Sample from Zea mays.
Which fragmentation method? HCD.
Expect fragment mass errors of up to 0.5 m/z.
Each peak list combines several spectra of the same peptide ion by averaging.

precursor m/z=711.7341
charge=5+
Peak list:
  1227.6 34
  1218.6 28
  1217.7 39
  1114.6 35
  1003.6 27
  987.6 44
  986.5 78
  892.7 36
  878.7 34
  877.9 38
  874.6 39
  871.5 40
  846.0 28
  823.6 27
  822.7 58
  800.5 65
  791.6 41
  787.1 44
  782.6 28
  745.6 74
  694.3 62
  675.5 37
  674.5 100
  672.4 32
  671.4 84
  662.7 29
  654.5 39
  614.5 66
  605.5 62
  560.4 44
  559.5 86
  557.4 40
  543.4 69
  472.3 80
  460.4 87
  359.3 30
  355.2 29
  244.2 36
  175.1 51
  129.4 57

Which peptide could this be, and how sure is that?
RAEDAQEADKLPAGESDQASMHSQQEADVTALR
Est. probability: 99%

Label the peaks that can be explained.
y1 = 175.1, y3 = 359.3, y4 = 460.4, b4 = 472.3, b5 = 543.4, b16^3 = 557.4, y5 = 559.5, b11^2 = 614.5, b12^2 = 662.7, b6 = 671.4, b6 M+1 = 672.4, y6 = 674.5, y6 M+1 = 675.5, y7 = 745.6, y14^2 = 787.1, b15^2 = 791.6, b7 = 800.5, y15^2 = 822.7, b24-H2O^3 = 846.0, b8 = 871.5, y8 = 874.6, b17^2 = 892.7, b9 = 986.5, b10 = 1114.6, y11 = 1217.7, y11 M+1 = 1218.6, b11 = 1227.6

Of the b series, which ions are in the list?
b4, b5, b6, b7, b8, b9, b10, b11, b12, b15, b16 and b17.

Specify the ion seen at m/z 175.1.
The ion y1 accounts for m/z 175.1: the last residue (R), charge 1+.

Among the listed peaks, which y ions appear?
y1, y3, y4, y5, y6, y7, y8, y11, y14 and y15.